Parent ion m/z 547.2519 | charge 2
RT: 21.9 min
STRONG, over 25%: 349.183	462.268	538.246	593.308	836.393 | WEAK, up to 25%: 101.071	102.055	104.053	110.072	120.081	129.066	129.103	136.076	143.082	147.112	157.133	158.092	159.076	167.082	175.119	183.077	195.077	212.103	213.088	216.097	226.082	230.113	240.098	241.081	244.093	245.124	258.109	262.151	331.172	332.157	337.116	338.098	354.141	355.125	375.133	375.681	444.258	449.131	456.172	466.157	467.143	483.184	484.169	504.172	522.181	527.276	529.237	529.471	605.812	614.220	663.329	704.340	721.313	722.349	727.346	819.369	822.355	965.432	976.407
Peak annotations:
y1: 175.12
y2: 262.15
y3: 349.18
y4: 462.27
y5: 593.31
y6: 722.35
y7: 836.39
y8: 965.43
b2: 258.11
y1-NH3: 158.09
y2-NH3: 245.12
y3-H2O: 331.17
y3-NH3: 332.16
y4-H2O: 444.26
y6-H2O: 704.34
y7-NH3: 819.37
b2-H2O: 240.10
b2-NH3: 241.08
b3-H2O: 354.14
b3-NH3: 355.13
b4-H2O: 483.18
b4-NH3: 484.17
b5-H2O: 614.22
a1: 101.07
a2: 230.11
parent-H2O^2: 538.25
int EN-CO: 216.10
int EN-H2O: 226.08
int EN: 244.09
int NEM: 375.13
int ENEM: 504.17
Imm-E: 102.06
Imm-M: 104.05
Best candidate: QENEMLSSR, very strong
Modifications: none | Elemental formula: C42H72N14O18S | Error: +2.1 ppm | Protein match: Isoform 2 of Cytoskeleton-associated protein 2 (CKAP2, Q8WWK9-4) | Location: 45-53 | Species: Homo sapiens | Observed mass: 1092.489 Da

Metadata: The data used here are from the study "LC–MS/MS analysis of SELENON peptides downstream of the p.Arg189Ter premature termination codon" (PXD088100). This sample is of Homo sapiens origin. Whole-cell lysates or FLAG immunoprecipitates were gel-separated, reduced, alkylated and digested in-gel with trypsin. Analysis used EASY-nLC 1000 nano-LC-MS/MS on a Q Exactive Plus. Recorded for this sample: strain: HEK293; material: cultured cells; genotype: expressing SELENON R189* nonsense variant (FLAG-tagged); treatment: sodium selenite; dose: 1 µM; extract: whole-cell lysate, gel-separated. Protein digestion was performed with trypsin. How were the ions fragmented? By HCD.